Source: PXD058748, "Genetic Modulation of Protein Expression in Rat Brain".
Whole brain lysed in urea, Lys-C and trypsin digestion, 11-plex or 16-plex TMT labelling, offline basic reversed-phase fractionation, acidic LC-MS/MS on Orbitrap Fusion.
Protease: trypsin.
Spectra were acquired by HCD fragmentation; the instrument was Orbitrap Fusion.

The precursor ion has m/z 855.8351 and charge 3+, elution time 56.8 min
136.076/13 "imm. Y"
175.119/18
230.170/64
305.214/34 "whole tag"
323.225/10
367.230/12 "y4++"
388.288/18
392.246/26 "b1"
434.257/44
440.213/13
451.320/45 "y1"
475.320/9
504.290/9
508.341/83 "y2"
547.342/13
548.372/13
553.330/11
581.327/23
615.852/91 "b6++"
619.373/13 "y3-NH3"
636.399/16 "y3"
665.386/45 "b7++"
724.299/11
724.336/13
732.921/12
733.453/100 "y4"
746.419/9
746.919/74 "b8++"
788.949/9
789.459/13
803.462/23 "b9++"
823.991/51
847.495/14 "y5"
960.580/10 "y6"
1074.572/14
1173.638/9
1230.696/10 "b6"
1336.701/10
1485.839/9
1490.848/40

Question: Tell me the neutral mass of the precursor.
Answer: Subtract 1.00728 from the m/z and multiply the result by 3: 2564.483 Da.

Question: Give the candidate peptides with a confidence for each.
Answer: (+304.21)-SAGK(+304.21)YDVYLINPQGK(+304.21) [secure, 99%]

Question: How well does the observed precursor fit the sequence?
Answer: Theoretical m/z = 855.8334, thus error = +2.0 ppm.